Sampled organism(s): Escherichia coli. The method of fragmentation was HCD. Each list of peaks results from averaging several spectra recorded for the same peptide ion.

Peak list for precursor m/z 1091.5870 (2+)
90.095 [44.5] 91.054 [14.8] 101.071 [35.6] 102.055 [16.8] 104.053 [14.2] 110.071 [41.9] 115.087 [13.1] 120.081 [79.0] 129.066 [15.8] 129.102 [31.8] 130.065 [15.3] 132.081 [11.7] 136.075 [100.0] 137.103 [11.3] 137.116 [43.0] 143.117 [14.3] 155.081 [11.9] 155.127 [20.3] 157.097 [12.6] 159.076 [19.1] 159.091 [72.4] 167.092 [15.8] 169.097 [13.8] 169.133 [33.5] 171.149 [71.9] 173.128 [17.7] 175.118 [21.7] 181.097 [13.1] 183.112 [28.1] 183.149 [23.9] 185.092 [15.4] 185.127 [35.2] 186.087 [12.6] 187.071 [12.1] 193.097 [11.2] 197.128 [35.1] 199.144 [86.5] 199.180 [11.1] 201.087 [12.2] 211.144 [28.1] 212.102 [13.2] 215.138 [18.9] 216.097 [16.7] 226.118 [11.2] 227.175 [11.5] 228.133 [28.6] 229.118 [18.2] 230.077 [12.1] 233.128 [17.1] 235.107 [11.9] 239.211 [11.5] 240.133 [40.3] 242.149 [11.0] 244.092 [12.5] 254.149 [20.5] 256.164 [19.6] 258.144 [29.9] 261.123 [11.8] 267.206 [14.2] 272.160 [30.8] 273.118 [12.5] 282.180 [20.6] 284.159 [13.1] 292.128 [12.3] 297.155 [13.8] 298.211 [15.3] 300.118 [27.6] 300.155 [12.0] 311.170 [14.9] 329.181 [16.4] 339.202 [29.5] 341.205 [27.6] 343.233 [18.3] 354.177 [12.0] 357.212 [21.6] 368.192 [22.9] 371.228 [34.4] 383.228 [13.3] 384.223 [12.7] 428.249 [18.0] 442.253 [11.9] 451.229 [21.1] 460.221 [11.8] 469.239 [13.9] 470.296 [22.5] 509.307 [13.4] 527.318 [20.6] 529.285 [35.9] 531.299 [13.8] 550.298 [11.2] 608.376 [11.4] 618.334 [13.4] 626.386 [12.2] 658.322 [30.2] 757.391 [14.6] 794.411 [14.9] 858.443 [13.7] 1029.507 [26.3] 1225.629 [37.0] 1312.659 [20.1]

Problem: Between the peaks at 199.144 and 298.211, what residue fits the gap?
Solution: The gap is 99.067, which matches valine (V), residue mass 99.068.

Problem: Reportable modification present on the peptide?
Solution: Yes, it has a heavy SILAC label on K21.

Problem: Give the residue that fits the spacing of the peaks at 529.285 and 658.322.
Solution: The spacing comes out at 129.037. That corresponds to glutamate (E), residue mass 129.043.

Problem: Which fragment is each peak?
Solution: 155.127 -> y_1+ +K(+8) | 341.205 -> y_2+ +W | 442.253 -> y_3+ +T | 529.285 -> y_4+ +S | 658.322 -> y_5+ +E | 757.391 -> y_6+ +V | 858.443 -> y_7+ +T | 1029.507 -> y_9+ +GN | 1225.629 -> y_11+ +PV | 1312.659 -> y_12+ +S | 199.144 -> b_2+ +VV | 298.211 -> b_3+ +V | 626.386 -> b_7+ | 137.116 -> y_1-H2O+ | 608.376 -> b_7-H2O+ | 171.149 -> a_2+ | 228.133 -> GLG internal | 240.133 -> VTG-H2O internal | 254.149 -> PVG internal | 258.144 -> VTG internal | 272.160 -> TGL internal | 273.118 -> GNT internal | 284.159 -> SPV internal | 329.181 -> TGLG internal | 357.212 -> VVTG internal | 368.192 -> PVGN internal | 371.228 -> VTGL internal | 469.239 -> PVGNT internal | 102.055 -> imm(E) | 104.053 -> imm(M) | 159.091 -> imm(W)

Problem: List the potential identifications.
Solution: VVVTGLGMLSPVGNTVESTWK(+8)
How sure: confident, 99%

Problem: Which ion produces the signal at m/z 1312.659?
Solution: The annotation at m/z 1312.659 is y_12+, which stands for the last 12 residues (SPVGNTVESTWK), charge 1+.